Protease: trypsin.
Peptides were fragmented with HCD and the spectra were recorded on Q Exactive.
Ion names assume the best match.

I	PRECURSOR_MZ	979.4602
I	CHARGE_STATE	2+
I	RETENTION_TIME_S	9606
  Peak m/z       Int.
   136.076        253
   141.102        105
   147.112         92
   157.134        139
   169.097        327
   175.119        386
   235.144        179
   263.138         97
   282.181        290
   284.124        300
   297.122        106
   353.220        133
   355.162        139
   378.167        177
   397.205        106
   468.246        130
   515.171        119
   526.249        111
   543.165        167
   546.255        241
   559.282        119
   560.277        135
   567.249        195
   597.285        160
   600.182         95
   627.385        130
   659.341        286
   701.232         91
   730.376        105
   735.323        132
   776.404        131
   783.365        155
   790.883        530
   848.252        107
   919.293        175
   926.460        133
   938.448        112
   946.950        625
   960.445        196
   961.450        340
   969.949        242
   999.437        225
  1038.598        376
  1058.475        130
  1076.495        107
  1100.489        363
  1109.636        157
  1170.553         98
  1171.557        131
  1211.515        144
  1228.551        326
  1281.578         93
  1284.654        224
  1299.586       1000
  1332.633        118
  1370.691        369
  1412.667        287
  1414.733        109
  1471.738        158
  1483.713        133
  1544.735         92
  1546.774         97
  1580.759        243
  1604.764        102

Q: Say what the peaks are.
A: 136.08 Imm-Y; 141.10 int(PA-CO); 147.11 y1; 169.10 int(PA); 235.14 a2; 263.14 b2; 282.18 int(PAI); 284.12 int(DPA); 353.22 int(PAIA); 378.17 b3; 397.21 int(DPAI); 526.25 y4; 546.26 b5; 597.29 y5; 659.34 b6; 730.38 b7; 783.37 y6; 790.88 y14++; 999.44 y8; 1100.49 y9; 1211.52 y10-NH3; 1228.55 y10; 1281.58 y11-H2O; 1299.59 y11; 1412.67 y12; 1483.71 y13; 1580.76 y14

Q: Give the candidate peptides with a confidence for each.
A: VYDPAIAQTSEWADYTK
Confidence: 0.99